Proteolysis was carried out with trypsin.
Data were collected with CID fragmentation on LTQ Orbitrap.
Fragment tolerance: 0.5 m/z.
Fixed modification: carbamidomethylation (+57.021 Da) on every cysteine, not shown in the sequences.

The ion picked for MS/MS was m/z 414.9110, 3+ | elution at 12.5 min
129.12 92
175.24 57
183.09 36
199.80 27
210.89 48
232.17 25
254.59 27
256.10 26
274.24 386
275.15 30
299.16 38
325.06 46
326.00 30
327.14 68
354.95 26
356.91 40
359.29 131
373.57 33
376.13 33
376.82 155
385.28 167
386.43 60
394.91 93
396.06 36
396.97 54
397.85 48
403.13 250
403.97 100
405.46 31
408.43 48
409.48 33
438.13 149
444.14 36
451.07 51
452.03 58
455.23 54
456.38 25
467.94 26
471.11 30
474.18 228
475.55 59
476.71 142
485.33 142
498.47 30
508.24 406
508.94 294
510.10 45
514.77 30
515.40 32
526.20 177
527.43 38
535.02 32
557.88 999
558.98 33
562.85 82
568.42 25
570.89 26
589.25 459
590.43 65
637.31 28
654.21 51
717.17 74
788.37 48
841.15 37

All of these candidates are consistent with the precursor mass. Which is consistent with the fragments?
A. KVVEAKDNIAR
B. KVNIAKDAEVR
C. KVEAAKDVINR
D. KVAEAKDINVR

Answer B: KVNIAKDAEVR. Totals of matched b and y ions: 9 for A, 18 for B, 8 for C and 8 for D.

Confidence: 0.99
Peak assignments:
y2	274.24
y6(2+)	359.29
b7(2+)	385.28
y7(2+)	394.91
y3	403.13
b4-NH3	438.13
b4	455.23
y4	474.18
b9-NH3(2+) or b9-H2O(2+)	476.71
b9(2+)	485.33
y9(2+)	508.24
b5	526.20
y10(2+)	557.88
y5	589.25
y5 iso1	590.43
b6	654.21
y6	717.17
y7	788.37